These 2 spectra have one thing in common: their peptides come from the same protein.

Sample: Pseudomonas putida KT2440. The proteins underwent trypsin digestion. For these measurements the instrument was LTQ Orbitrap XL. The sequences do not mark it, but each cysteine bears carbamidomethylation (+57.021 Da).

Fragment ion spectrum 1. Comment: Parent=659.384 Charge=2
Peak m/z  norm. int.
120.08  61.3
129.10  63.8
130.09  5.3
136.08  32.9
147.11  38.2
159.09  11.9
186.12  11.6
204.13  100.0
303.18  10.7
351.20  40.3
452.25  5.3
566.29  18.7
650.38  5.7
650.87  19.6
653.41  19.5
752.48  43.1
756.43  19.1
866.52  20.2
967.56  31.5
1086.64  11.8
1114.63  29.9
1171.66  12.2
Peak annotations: 120.08 (imm(F)) | 129.10 (y(1)-H2O) | 130.09 (y(1)-NH3) | 147.11 (y(1)) | 186.12 (y(2)-H2O) | 204.13 (y(2)) | 351.20 (y(3)) | 452.25 (y(4)) | 566.29 (y(5)) | 650.38 (p-H2O^2+) | 650.87 (p-NH3^2+) | 653.41 (b(6)) | 752.48 (b(7)) | 866.52 (b(8)) | 967.56 (b(9)) | 1086.64 (a(10)) | 1114.63 (b(10)) | 1171.66 (b(11))
Possible peptides:
1. GRLNVLVNTFGK, 99%

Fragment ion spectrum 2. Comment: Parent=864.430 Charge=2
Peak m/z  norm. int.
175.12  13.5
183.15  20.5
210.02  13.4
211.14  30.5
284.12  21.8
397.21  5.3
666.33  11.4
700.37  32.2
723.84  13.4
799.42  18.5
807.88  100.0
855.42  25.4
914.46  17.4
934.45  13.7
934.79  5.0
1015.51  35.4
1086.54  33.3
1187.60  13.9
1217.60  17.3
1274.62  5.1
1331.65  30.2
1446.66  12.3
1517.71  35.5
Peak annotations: 175.12 (y(1)) | 183.15 (a(2)) | 211.14 (b(2)) | 284.12 (int(PAD)) | 397.21 (b(4)) | 666.33 (y(13)^2+) | 700.37 (y(6)) | 723.84 (y(14)^2+) | 807.88 (y(16)^2+) | 855.42 (p-H2O^2+) | 914.46 (y(8)) | 1015.51 (y(9)) | 1086.54 (y(10)) | 1187.60 (y(11)) | 1274.62 (y(12)) | 1331.65 (y(13)) | 1446.66 (y(14)) | 1517.71 (y(15))
Possible peptides:
1. LPADGSTATDVSHSTIR, 99%

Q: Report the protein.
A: 2-oxoglutarate dehydrogenase E1 component (sucA, Q88FA9).

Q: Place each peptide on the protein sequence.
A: LPADGSTATDVSHSTIR (48-64), GRLNVLVNTFGK (268-279).

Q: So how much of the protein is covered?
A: covered=29; length=943 residues; coverage=3%